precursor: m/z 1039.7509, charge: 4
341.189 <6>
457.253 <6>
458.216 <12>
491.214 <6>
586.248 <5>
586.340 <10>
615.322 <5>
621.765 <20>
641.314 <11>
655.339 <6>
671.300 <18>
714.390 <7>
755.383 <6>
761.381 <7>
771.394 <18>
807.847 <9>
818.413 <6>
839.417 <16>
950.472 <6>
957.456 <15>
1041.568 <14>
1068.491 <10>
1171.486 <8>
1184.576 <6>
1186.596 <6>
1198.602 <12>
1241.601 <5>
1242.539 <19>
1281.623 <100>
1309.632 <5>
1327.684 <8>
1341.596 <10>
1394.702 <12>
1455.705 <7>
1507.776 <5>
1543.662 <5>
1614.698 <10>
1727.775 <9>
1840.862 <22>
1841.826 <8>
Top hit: DLFDMKPFEDALRVPPPPQSMSMAEQLQGEPWFHGK (prob. 0.60)
Precursor neutral mass: 4154.974 Da
Assigned peaks: y6 at 771.39, b14 2+ at 839.42, y8 at 957.46, y10 at 1198.60, y9-NH3 at 1068.49, y15-NH3 at 1727.78, y12 at 1455.71, b4 at 491.21, y3 at 341.19, b22-NH3 2+ at 1241.60, y11-NH3 at 1309.63

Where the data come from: The sample derives from Mus musculus. Protein cleavage by trypsin. Measured on Q Exactive HF-X (HCD).